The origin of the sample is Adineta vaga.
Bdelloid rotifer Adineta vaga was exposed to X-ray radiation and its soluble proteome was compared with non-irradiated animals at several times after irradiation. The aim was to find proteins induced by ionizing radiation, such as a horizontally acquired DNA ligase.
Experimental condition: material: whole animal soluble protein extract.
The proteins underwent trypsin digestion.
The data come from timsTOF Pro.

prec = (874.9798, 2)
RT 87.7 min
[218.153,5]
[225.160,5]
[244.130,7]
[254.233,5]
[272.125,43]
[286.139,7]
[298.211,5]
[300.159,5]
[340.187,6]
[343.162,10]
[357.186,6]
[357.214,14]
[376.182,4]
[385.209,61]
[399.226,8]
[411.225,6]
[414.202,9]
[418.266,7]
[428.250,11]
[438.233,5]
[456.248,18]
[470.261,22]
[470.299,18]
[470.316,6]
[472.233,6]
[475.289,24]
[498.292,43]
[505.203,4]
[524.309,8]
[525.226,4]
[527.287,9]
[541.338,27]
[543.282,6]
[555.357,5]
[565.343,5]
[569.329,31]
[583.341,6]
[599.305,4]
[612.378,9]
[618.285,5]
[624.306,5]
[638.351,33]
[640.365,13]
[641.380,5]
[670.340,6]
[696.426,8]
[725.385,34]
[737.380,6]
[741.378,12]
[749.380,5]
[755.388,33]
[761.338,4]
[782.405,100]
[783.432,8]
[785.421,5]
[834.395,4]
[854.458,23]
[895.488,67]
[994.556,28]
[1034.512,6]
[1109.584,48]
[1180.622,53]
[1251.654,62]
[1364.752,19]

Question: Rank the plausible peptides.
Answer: {"DGVILAADVLGSYGSLAK": "almost certain"}

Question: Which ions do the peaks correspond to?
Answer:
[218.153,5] y2
[225.160,5] ?
[244.130,7] a3
[254.233,5] ?
[272.125,43] b3
[286.139,7] internal-ADV
[298.211,5] internal-ILA
[300.159,5] ?
[340.187,6] ?
[343.162,10] ?
[357.186,6] ?
[357.214,14] a4
[376.182,4] ?
[385.209,61] b4
[399.226,8] internal-ADVL
[411.225,6] ?
[414.202,9] ?
[418.266,7] y4
[428.250,11] ?
[438.233,5] ?
[456.248,18] ?
[470.261,22] ?
[470.299,18] a5
[470.316,6] ?
[472.233,6] ?
[475.289,24] y5
[498.292,43] b5
[505.203,4] ?
[524.309,8] ?
[525.226,4] ?
[527.287,9] ?
[541.338,27] a6
[543.282,6] ?
[555.357,5] ?
[565.343,5] ?
[569.329,31] b6
[583.341,6] ?
[599.305,4] ?
[612.378,9] ?
[618.285,5] ?
[624.306,5] ?
[638.351,33] y6
[640.365,13] b7
[641.380,5] ?
[670.340,6] ?
[696.426,8] ?
[725.385,34] y7
[737.380,6] b8-H2O
[741.378,12] ?
[749.380,5] ?
[755.388,33] b8
[761.338,4] ?
[782.405,100] y8
[783.432,8] ?
[785.421,5] ?
[834.395,4] ?
[854.458,23] b9
[895.488,67] y9
[994.556,28] y10
[1034.512,6] ?
[1109.584,48] y11
[1180.622,53] y12
[1251.654,62] y13
[1364.752,19] y14